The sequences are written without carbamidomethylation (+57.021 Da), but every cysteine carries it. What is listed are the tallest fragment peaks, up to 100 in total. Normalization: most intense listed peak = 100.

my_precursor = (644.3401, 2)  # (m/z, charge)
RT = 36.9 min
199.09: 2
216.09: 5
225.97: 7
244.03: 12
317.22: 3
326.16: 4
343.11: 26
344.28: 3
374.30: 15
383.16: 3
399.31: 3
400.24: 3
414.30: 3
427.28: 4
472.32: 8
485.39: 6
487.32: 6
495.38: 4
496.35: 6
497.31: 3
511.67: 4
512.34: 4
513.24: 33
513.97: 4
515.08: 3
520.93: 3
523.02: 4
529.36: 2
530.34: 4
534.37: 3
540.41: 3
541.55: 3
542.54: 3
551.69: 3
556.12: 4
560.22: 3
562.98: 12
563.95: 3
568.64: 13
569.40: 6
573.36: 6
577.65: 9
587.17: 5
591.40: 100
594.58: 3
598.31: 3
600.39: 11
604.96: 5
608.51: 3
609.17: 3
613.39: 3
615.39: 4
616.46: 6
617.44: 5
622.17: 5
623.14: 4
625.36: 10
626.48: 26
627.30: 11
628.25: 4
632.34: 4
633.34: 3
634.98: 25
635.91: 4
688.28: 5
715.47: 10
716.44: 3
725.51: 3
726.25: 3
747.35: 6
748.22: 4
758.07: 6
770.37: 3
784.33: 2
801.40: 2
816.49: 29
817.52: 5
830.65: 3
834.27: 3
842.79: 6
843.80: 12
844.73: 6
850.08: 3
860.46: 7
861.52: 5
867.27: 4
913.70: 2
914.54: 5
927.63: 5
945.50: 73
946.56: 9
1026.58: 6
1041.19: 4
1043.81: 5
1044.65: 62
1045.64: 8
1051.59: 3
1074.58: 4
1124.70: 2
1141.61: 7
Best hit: NEVQ(deam)TDLIGGIK
Estimated confidence: confident
Other possibilities: none close
Calculated monoisotopic mass: 1286.6718 Da
Precursor error: -4.8 ppm
Intensity explained: 38%
Backbone bonds with an ion: 9 of 11
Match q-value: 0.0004
Protein's organism: Bacillus subtilis
What each peak is: y3 317.22; y4 374.30; y5 487.32; y6 600.39; y7 715.47; y8 816.49; y9 945.50; y10 1044.65; b2 244.03; b3 343.11; b5 573.36; b6 688.28; b7 801.40; b8 914.54; b11 1141.61; y9-H2O 927.63; y10-H2O 1026.58; b3-NH3 326.16; b7-NH3 784.33; a2 216.09; y7 isotope 716.44; y8 isotope 817.52; y9 isotope 946.56; y10 isotope 1045.64

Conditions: This sample is of Bacillus subtilis subsp. subtilis str. 168 origin. Sample details: strain: 168 trp+; material: cells (intracellular proteins); extract: Lys-C digest; method: LTQ Orbitrap Elite, CID. Acquired with CID fragmentation. The fragment scans are low resolution (about ±0.5 m/z).